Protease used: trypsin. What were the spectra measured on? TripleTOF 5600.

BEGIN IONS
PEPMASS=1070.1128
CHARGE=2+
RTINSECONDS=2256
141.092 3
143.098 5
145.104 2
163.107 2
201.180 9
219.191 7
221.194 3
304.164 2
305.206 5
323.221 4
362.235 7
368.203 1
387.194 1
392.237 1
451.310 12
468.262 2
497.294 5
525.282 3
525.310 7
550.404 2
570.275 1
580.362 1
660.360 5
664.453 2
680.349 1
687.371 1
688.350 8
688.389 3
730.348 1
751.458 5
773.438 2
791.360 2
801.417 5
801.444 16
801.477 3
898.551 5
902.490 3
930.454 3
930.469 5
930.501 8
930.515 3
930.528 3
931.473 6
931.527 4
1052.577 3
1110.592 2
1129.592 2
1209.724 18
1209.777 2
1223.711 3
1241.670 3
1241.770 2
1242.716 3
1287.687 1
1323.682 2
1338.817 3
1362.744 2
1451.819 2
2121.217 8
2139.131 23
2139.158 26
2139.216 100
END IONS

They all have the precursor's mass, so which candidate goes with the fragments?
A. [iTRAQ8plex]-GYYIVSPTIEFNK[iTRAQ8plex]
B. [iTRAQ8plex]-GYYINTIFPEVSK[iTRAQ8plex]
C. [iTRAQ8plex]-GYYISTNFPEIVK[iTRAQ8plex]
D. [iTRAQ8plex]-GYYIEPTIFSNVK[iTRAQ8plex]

Option D: [iTRAQ8plex]-GYYIEPTIFSNVK[iTRAQ8plex].

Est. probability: 0.99
Fragment ions:
  362.235 b1
  451.310 y1
  497.294 a2
  660.360 a3
  688.350 b3
  751.458 y4
  801.444 b4
  902.490 a5
  930.501 b5
  1110.592 b7-H2O
  1209.724 y8
  1241.670 b8
  1451.819 y10